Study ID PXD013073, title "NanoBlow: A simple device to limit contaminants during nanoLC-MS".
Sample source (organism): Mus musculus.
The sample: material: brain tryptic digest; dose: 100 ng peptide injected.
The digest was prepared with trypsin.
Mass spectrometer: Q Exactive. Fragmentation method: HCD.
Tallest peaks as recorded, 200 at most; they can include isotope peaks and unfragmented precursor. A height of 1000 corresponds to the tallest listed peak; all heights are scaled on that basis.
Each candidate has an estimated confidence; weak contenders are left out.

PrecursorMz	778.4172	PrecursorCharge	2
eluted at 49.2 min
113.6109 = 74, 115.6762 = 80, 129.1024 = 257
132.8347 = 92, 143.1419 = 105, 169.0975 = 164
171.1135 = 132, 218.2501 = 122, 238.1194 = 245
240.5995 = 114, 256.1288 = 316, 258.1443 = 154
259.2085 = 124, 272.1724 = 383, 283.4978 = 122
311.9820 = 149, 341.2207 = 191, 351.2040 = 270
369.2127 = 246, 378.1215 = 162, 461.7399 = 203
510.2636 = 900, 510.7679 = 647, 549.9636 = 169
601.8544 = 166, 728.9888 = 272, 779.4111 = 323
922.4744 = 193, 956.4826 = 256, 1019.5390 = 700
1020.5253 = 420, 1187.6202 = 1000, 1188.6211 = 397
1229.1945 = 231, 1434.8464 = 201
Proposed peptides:
* APSLPAPPPSGAPGSPR	90%
Mods: none | Formula: C69H110N20O21 | Calculated mass: 1554.8154 Da | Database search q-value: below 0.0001 | Protein match: Ankyrin repeat domain 34A (Ankrd34a, B2RW11) | Neutral mass: 1554.820 Da | Residues the ladder does not order: A1-P2, P5-A6, P8-S15, P16-R17
Fragment matches: [(169.0975, "b2"), (238.1194, "b3-H2O"), (256.1288, "b3"), (272.1724, "y2"), (341.2207, "a4"), (351.2040, "b4-H2O"), (369.2127, "b4"), (461.7399, "y10²⁺"), (510.2636, "y11²⁺"), (510.7679, "y11²⁺+i"), (922.4744, "y10"), (1019.5390, "y11"), (1187.6202, "y13"), (1188.6211, "y13+i")]